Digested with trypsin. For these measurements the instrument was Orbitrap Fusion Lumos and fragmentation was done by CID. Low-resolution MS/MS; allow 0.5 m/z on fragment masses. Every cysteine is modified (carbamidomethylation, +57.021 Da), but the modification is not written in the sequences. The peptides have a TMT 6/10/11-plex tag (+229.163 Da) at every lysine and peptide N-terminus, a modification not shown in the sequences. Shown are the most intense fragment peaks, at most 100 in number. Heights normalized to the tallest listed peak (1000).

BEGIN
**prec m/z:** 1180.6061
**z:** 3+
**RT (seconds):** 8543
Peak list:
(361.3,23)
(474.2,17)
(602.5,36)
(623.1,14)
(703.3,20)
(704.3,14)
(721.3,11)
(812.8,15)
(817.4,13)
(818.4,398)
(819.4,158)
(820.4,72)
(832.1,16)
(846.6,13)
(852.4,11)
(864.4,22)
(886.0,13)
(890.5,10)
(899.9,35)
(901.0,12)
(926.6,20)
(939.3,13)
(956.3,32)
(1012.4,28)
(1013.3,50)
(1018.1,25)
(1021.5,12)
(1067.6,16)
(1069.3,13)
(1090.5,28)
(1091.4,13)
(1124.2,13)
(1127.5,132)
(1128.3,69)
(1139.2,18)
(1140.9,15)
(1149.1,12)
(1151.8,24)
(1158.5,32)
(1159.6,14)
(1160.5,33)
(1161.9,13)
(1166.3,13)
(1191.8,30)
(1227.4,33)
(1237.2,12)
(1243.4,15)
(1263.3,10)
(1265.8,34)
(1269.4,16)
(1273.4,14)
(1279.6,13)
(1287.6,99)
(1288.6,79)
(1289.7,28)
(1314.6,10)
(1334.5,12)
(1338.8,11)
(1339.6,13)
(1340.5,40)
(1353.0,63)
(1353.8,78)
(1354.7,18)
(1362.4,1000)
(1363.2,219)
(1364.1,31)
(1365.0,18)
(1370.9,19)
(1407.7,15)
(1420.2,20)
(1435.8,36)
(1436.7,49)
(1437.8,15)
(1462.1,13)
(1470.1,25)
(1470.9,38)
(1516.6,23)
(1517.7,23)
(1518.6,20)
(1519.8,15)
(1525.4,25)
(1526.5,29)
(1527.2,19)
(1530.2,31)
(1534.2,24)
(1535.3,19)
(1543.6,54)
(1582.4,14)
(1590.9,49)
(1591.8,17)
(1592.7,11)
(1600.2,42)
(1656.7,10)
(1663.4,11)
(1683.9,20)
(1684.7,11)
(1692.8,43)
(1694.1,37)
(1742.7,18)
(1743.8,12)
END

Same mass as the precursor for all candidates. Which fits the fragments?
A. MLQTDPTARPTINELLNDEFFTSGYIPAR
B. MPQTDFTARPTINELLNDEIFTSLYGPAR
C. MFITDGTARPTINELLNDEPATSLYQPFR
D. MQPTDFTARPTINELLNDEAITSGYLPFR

Selected: A, MLQTDPTARPTINELLNDEFFTSGYIPAR. Per candidate, the matched b and y ions number 24 for A, 5 for B, 6 for C and 4 for D.

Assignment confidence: 0.99
Peak identities:
y8	864.4
y10	1158.5
y11	1287.6
y13	1516.6
y21 2+	1227.4
b1	361.3
b3	602.5
b4	703.3
b5	818.4
b10	1340.5
b15 2+	956.3
b18 2+	1127.5
b19 2+	1191.8
b5 isotope	819.4
y10 isotope	1159.6
y11 isotope	1288.6
y13 isotope	1517.7